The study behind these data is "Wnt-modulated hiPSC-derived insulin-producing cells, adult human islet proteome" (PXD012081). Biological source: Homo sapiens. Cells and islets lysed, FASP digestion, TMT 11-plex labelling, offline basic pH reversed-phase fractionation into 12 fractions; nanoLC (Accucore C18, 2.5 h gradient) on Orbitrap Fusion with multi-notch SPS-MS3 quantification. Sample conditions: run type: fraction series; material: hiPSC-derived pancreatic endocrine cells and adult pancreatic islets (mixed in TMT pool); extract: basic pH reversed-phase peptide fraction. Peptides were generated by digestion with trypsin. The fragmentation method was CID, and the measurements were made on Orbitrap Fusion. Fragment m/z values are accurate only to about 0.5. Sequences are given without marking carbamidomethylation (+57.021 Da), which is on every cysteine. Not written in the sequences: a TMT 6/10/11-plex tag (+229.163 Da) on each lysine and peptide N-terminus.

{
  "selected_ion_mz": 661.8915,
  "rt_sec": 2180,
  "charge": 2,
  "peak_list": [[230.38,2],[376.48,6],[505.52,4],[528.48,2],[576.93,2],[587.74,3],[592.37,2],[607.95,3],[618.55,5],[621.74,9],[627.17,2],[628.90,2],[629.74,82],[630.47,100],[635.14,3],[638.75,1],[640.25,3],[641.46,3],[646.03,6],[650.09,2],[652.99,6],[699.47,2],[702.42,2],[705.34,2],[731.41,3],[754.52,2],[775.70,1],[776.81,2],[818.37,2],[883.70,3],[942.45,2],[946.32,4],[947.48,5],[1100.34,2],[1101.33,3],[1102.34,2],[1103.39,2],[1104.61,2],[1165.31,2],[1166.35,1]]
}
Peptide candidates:
1. TCTLLEK | 0.30
2. M[Oxidation]SQLIEK | 0.25
3. something else | 0.45
The fragments do not clearly separate these candidates.
Peak annotations for the leading candidate: 376.48 (y1) | 652.99 (precursor-H2O²⁺) | 947.48 (b6) | 618.55 (y3) | 505.52 (y2)